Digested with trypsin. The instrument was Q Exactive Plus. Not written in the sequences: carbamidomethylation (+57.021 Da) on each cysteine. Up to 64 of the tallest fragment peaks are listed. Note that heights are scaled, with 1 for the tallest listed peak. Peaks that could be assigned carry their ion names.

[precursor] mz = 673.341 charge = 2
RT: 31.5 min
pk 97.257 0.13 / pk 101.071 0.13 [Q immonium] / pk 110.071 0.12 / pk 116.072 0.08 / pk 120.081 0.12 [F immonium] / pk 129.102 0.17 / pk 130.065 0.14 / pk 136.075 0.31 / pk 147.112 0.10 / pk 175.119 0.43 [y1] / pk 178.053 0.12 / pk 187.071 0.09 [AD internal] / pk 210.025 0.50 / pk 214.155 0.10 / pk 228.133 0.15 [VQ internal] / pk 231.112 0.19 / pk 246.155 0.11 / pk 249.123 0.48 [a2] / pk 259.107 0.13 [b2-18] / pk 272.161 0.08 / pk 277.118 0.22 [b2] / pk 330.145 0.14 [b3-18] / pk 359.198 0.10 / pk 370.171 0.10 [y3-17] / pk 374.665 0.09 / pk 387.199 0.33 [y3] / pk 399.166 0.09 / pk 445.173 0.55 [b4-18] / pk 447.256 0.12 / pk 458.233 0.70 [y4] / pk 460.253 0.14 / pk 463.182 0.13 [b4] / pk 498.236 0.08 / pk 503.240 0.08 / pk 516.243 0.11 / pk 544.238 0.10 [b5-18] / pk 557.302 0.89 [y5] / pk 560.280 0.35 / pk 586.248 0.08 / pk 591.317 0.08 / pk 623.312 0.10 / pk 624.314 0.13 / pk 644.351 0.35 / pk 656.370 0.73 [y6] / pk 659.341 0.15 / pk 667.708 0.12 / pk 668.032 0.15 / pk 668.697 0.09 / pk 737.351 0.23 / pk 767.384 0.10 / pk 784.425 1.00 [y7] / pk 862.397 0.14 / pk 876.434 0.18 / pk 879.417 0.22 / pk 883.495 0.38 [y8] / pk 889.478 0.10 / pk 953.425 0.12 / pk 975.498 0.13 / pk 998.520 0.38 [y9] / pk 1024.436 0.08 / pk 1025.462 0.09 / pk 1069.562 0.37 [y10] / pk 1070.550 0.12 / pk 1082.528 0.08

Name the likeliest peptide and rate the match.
{"EFADVQVVAPDR": "almost certain"}

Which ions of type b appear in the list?
b2 and b4.

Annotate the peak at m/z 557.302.
The signal at m/z 557.302 is annotated y5: the last 5 residues (VAPDR), charge 1+.

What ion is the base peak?
You are looking at y7 at m/z 784.425, which corresponds to the last 7 residues (QVVAPDR), charge 1+.

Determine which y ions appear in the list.
y1, y3, y4, y5, y6, y7, y8, y9 and y10.